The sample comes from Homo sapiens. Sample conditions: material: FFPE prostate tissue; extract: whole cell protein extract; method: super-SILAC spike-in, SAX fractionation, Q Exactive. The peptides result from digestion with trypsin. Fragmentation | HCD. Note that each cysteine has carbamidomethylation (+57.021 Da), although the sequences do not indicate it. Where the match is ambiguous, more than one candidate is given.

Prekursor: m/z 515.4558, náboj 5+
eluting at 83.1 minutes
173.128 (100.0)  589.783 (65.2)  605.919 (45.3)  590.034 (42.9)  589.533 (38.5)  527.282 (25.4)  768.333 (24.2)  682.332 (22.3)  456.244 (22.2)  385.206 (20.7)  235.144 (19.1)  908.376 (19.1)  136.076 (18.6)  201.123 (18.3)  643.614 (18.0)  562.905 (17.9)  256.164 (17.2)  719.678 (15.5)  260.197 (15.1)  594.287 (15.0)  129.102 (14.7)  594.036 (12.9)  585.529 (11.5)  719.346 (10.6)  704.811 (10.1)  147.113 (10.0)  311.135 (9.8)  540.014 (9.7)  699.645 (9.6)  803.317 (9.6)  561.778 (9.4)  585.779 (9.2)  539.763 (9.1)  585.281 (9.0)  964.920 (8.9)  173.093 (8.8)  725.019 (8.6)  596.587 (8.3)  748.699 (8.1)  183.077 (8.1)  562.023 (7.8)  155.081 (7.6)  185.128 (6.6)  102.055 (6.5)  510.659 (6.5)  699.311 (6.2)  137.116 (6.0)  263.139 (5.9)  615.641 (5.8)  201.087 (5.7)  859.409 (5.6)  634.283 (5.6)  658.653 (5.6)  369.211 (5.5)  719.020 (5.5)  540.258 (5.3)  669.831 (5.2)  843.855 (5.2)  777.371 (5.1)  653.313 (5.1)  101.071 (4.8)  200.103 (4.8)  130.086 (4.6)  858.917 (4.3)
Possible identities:
- SLEAQAEKYSQKEDRYEEEIK (0.99)
Modifications: none
Mass error: +5.2 ppm
Share of listed intensity explained: 28%
Bonds covered: 10 of 20
Source protein: Tropomyosin alpha-1 chain (TPM1, P09493)
Organism: Homo sapiens
Residues the ladder does not order: S1-L2, K8-Y9, S10-Q11, K12-E19
Labelled peaks: 101.071 = immonium Q, 102.055 = immonium E, 129.102 = y1-H2O, 130.086 = y1-NH3, 136.076 = immonium Y, 147.113 = y1, 173.128 = a2, 201.123 = b2, 260.197 = y2, 615.641 = y14 3+, 658.653 = y15 3+, 669.831 = y10 2+, 682.332 = y16 3+, 725.019 = y17 3+, 748.699 = y18 3+, 777.371 = y12 2+